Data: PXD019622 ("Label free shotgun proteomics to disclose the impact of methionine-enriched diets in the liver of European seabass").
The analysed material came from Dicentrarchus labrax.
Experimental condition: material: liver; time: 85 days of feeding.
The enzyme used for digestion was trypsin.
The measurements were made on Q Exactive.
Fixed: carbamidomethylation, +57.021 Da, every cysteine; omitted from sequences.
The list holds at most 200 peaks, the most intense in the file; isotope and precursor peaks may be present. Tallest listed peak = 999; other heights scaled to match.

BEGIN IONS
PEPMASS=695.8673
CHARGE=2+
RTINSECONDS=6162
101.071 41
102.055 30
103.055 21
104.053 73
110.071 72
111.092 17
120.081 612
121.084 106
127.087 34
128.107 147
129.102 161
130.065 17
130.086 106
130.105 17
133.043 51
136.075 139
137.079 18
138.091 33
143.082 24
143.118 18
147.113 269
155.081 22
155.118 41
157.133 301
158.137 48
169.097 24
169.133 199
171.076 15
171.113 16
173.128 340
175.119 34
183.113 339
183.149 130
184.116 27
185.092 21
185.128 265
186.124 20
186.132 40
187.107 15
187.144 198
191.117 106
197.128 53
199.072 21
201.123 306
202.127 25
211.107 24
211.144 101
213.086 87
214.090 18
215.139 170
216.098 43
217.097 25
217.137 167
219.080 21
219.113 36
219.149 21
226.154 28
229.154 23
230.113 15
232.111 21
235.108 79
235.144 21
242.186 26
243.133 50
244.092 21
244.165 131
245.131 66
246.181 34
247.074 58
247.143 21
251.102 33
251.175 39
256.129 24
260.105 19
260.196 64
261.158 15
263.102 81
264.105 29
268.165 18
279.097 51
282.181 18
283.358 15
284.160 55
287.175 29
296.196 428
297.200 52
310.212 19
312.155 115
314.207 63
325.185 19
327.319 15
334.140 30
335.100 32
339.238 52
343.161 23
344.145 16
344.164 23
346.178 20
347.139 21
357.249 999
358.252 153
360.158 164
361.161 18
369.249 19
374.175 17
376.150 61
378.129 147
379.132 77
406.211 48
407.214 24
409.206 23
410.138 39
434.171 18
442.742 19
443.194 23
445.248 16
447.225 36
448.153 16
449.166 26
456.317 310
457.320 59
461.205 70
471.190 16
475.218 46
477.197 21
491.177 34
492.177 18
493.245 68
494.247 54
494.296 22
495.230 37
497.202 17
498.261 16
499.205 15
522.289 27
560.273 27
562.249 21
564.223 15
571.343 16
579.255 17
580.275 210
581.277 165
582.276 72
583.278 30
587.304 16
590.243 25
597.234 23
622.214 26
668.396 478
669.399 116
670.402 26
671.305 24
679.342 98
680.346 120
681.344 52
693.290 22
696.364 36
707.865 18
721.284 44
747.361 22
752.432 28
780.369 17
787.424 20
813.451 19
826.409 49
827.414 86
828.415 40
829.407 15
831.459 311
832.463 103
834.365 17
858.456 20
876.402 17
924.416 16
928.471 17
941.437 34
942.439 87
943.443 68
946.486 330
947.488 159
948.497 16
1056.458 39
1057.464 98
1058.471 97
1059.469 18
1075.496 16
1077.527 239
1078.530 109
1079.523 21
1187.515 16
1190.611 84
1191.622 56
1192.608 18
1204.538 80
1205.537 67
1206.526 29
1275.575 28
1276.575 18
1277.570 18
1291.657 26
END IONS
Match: VTLMDYPDVPLK (prob. 99%)
Chemical formula: C64H103N13O19S
Share of listed intensity explained: 57%
Backbone bonds with an ion: 11 of 11
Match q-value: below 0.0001
From protein: Alpha-L-fucosidase (LOC127357701, A0A8P4KK27)
Protein positions: 416-427
Observed mass: 1389.720 Da
Stretches of unproven order: none
Ion assignments: 357.25 [y3] | 668.40 [y6] | 296.20 [b3-H2O] | 173.13 [a2] | 183.11 [b2-H2O] | 946.49 [y8] | 831.46 [y7] | 456.32 [y4] | 201.12 [b2] | 147.11 [y1] | 1077.53 [y9] | 169.13 [int. VP-CO] | 187.14 [int. TL-CO] | 215.14 [int. TL] | 217.14 [int. LM-CO] | 360.16 [int. LMD] | 129.10 [y1-H2O] | 947.49 [y8 M+1] | 358.25 [y3 M+1] | 136.08 [imm Y] | 183.15 [int. PL-CO] | 669.40 [y6 M+1] | 312.16 [int. PDV] | 1078.53 [y9 M+1] | 130.09 [y1-NH3] | 832.46 [y7 M+1] | 211.14 [int. PL] | 213.09 [int. PD] | 1190.61 [y10] | 104.05 [imm M] | 461.21 [int. TLMD] | 245.13 [int. LM] | 260.20 [y2] | 314.21 [b3] | 376.15 [int. DYP] | 457.32 [y4 M+1] | 247.07 [int. MD] | 1191.62 [y10 M+1] | 197.13 [int. VP] | 339.24 [y3-H2O] | 297.20 [b3-H2O M+1] | 279.10 [int. DY] | 475.22 [int. YPDV] | 410.14 [int. MDY] | 491.18 [int. DYPD] | 251.10 [int. DY-CO] | 184.12 [b2-H2O M+1] | 522.29 [int. PDVPL] | 560.27 [b5] | 242.19 [y2-H2O] | 670.40 [y6 M+2] | 1291.66 [y11] | 202.13 [b2 M+1] | 409.21 [int. PDVP] | 185.09 [int. PD-CO] | 219.08 [int. MD-CO] | 346.18 [int. TLM] | 813.45 [y7-H2O] | 310.21 [int. VPL] | 137.08 [imm Y M+1] | 492.18 [int. DYPD M+1] | 361.16 [int. LMD M+1] | 214.09 [int. PD M+1] | 130.11 [y1-H2O M+1] | 928.47 [y8-H2O] | 571.34 [y5] | 948.50 [y8 M+2] | 445.25 [b4]